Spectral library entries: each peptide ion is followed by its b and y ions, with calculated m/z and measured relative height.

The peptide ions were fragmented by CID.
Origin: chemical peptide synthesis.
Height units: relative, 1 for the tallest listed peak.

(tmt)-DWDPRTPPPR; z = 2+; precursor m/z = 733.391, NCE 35
- (345.197,0.03) [b1]
- (410.743,0.25) [y7++]
- (466.277,0.05) [y4]
- (531.276,0.01) [b2]
- (549.282,0.02) [b7++]
- (561.296,0.12) [y9++]
- (567.325,0.02) [y5]
- (646.303,1.00) [b3]
- (820.479,0.72) [y7]
- (899.457,0.01) [b5]
- (1000.505,0.02) [b6]
- (1121.585,0.03) [y9]
- (1291.663,0.01) [b9]

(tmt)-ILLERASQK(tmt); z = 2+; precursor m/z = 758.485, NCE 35
- (331.705,0.03) [y4++]
- (343.254,0.59) [b1]
- (376.276,0.66) [y1]
- (409.756,0.56) [y5++]
- (427.787,0.08) [b5++]
- (456.338,0.62) [b2]
- (463.305,0.03) [b6++]
- (474.277,0.07) [y6++]
- (504.334,0.21) [y2]
- (530.819,0.08) [y7++]
- (569.422,0.39) [b3]
- (570.851,0.26) [b8++]
- (587.361,0.34) [y8++]
- (591.366,0.41) [y3]
- (662.403,0.71) [y4]
- (698.465,0.93) [b4]
- (818.505,1.00) [y5]
- (854.566,0.36) [b5]
- (925.603,0.13) [b6]
- (947.547,0.25) [y6]
- (1012.635,0.16) [b7]
- (1060.631,0.44) [y7]
- (1140.694,0.49) [b8]
- (1173.715,0.84) [y8]

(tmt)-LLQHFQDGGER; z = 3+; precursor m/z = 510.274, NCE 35
- (175.119,0.08) [y1]
- (343.254,0.05) [b1]
- (361.183,0.94) [y3]
- (404.683,0.12) [y7++]
- (418.204,0.55) [y4]
- (434.766,0.37) [b5++]
- (456.338,0.13) [b2]
- (498.795,0.53) [b6++]
- (533.231,0.44) [y5]
- (537.242,0.05) [y9++]
- (556.309,0.73) [b7++]
- (584.397,1.00) [b3]
- (593.784,0.02) [y10++]
- (613.330,0.03) [b9++]
- (661.290,0.76) [y6]
- (677.851,0.18) [b10++]
- (721.456,0.37) [b4]
- (808.358,0.48) [y7]
- (868.524,0.03) [b5]
- (945.417,0.03) [y8]

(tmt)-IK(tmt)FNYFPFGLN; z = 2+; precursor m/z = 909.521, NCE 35
- (343.254,0.01) [b1]
- (547.287,0.18) [y5]
- (562.847,0.14) [b5++]
- (636.381,0.47) [b6++]
- (684.908,0.07) [b7++]
- (694.356,0.05) [y6]
- (700.512,0.04) [b2]
- (758.442,0.40) [b8++]
- (786.953,1.00) [b9++]
- (843.495,0.56) [b10++]
- (847.581,0.05) [b3]
- (857.419,0.04) [y7]
- (961.624,0.07) [b4]
- (1124.687,0.19) [b5]
- (1271.755,0.76) [b6]
- (1475.788,0.02) [y10]
- (1515.876,0.01) [b8]
- (1572.898,0.01) [b9]

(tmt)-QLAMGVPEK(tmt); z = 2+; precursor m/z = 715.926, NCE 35
- (358.229,0.26) [b1]
- (376.276,0.29) [y1]
- (445.254,0.01) [y6++]
- (471.313,0.21) [b2]
- (505.318,0.02) [y2]
- (542.350,0.29) [b3]
- (602.371,1.00) [y3]
- (673.390,0.21) [b4]
- (701.440,0.07) [y4]
- (730.412,0.30) [b5]
- (758.461,0.23) [y5]
- (829.480,0.57) [b6]
- (889.501,0.18) [y6]
- (960.539,0.17) [y7]
- (1055.576,0.10) [b8]
- (1073.623,0.14) [y8]

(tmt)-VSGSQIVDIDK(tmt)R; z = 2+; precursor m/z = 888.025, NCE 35
- (329.239,0.05) [b1]
- (416.271,0.02) [b2]
- (473.292,0.04) [b3]
- (532.377,1.00) [y2]
- (560.324,0.03) [b4]
- (647.404,0.04) [y3]
- (688.383,0.08) [b5]
- (723.909,0.04) [y11++]
- (760.488,0.37) [y4]
- (800.969,0.04) [b11++]
- (801.467,0.15) [b6]
- (875.515,0.07) [y5]
- (900.535,0.06) [b7]
- (974.583,0.05) [y6]
- (1015.562,0.52) [b8]
- (1087.667,0.03) [y7]
- (1128.646,0.06) [b9]
- (1215.726,0.01) [y8]
- (1243.673,0.75) [b10]
- (1302.758,0.03) [y9]
- (1359.779,0.03) [y10]
- (1446.811,0.08) [y11]
- (1600.931,0.03) [b11]

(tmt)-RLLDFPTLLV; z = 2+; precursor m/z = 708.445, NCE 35
- (231.170,0.01) [y2]
- (344.254,0.01) [y3]
- (386.271,0.01) [b1]
- (437.771,0.02) [b5++]
- (486.297,0.03) [b6++]
- (536.821,0.12) [b7++]
- (542.355,0.03) [y5]
- (593.363,0.74) [b8++]
- (612.439,0.03) [b3]
- (649.905,1.00) [b9++]
- (689.423,0.18) [y6]
- (727.466,0.38) [b4]
- (874.535,0.08) [b5]
- (1072.635,0.04) [b7]
- (1185.719,0.07) [b8]

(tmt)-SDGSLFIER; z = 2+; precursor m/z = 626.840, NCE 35
- (304.162,0.02) [y2]
- (317.202,0.06) [b1]
- (417.246,0.04) [y3]
- (432.229,0.77) [b2]
- (489.251,0.03) [b3]
- (564.314,0.06) [y4]
- (576.283,0.14) [b4]
- (677.398,0.04) [y5]
- (689.367,0.42) [b5]
- (764.430,0.03) [y6]
- (821.452,1.00) [y7]
- (836.435,0.64) [b6]
- (936.479,0.12) [y8]
- (949.519,0.33) [b7]
- (1078.562,0.51) [b8]

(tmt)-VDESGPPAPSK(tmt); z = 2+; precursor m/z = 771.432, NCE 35
- (329.239,0.11) [b1]
- (376.276,0.18) [y1]
- (413.255,0.03) [y6++]
- (444.266,0.61) [b2]
- (463.308,0.05) [y2]
- (560.361,1.00) [y3]
- (573.308,0.34) [b3]
- (631.398,0.11) [y4]
- (660.340,0.30) [b4]
- (717.362,0.59) [b5]
- (728.450,0.21) [y5]
- (814.414,0.12) [b6]
- (825.503,0.65) [y6]
- (882.525,0.31) [y7]
- (911.467,0.06) [b7]
- (969.557,0.32) [y8]
- (982.504,0.59) [b8]
- (1079.557,0.01) [b9]
- (1098.599,0.30) [y9]
- (1166.589,0.05) [b10]
- (1213.626,0.16) [y10]

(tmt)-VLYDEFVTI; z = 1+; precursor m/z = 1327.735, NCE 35
- (442.323,0.04) [b2]
- (605.386,0.06) [b3]
- (720.413,0.40) [b4]
- (849.456,0.30) [b5]
- (996.524,0.68) [b6]
- (1095.592,1.00) [b7]
- (1196.640,0.36) [b8]

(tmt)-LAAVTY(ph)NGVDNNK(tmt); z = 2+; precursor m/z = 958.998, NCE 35
- (343.254,0.25) [b1]
- (376.276,0.22) [y1]
- (414.291,0.46) [b2]
- (485.328,0.61) [b3]
- (490.319,0.15) [y2]
- (584.397,0.59) [b4]
- (604.362,1.00) [y3]
- (616.779,0.02) [y8++]
- (667.303,0.07) [y9++]
- (685.445,0.24) [b5]
- (716.837,0.03) [y10++]
- (719.389,0.26) [y4]
- (752.356,0.03) [y11++]
- (818.457,0.09) [y5]
- (875.478,0.97) [y6]
- (928.474,0.34) [b6]
- (989.521,0.20) [y7]
- (1042.517,0.17) [b7]
- (1099.539,0.07) [b8]
- (1198.607,0.18) [b9]
- (1232.551,0.13) [y8]
- (1313.634,0.66) [b10]
- (1333.599,0.43) [y9]
- (1427.677,0.09) [b11]
- (1432.667,0.17) [y10]
- (1503.704,0.16) [y11]
- (1541.720,0.11) [b12]
- (1574.741,0.15) [y12]

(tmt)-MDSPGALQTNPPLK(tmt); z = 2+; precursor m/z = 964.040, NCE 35
- (361.211,0.04) [b1]
- (376.276,0.09) [y1]
- (476.238,0.39) [b2]
- (489.360,0.03) [y2]
- (563.270,0.13) [b3]
- (586.413,0.12) [y3]
- (682.909,0.07) [y11++]
- (683.465,1.00) [y4]
- (717.344,0.04) [b5]
- (788.381,0.13) [b6]
- (797.508,0.12) [y5]
- (898.556,0.12) [y6]
- (901.465,0.14) [b7]
- (1026.615,0.07) [y7]
- (1029.524,0.13) [b8]
- (1130.571,0.09) [b9]
- (1139.699,0.07) [y8]
- (1210.736,0.02) [y9]
- (1244.614,0.61) [b10]
- (1267.757,0.03) [y10]
- (1341.667,0.03) [b11]
- (1364.810,0.15) [y11]
- (1451.842,0.26) [y12]
- (1551.804,0.05) [b13]
- (1566.869,0.03) [y13]